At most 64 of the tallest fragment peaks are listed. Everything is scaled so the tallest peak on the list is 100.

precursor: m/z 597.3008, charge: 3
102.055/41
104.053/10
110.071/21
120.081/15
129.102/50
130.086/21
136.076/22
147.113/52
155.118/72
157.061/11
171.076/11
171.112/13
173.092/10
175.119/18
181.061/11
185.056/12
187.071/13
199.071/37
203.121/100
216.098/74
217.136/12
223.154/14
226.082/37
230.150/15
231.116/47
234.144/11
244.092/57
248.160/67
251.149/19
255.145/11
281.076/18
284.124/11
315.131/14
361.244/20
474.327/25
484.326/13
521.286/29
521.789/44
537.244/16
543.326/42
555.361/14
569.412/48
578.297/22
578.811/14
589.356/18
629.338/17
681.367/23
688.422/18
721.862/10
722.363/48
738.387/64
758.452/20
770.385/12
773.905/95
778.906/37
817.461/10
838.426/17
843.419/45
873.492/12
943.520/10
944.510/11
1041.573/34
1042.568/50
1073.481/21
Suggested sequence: NEANGRETTEVDLLTK
Confidence in the match: 99%
Not ruled out: -
Theoretical neutral mass: 1788.8854 Da | Mass error: -2.7 ppm | Intensity explained: 40% | Bonds covered: 11 of 15 | From protein: ATP-binding cassette sub-family F member 2 (ABCF2, Q9UG63) | Residues: 43-58 | Taxon: Homo sapiens | Measured neutral mass: 1788.881 Da
Identified fragments:
  102.055 imm(E)
  129.102 y1-H2O
  130.086 y1-NH3
  147.113 y1
  216.098 a2
  226.082 b2-H2O
  230.150 y2-H2O
  244.092 b2
  248.160 y2
  315.131 b3
  361.244 y3
  474.327 y4
  589.356 y5
  681.367 y12^2+
  688.422 y6
  738.387 y13^2+
  773.905 y14^2+
  817.461 y7
  838.426 y15^2+

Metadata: This one is from Homo sapiens. Recorded for this sample: material: cell line; strain: TYKNUCP. Enzyme used for proteolysis: trypsin. The fragments were produced by HCD.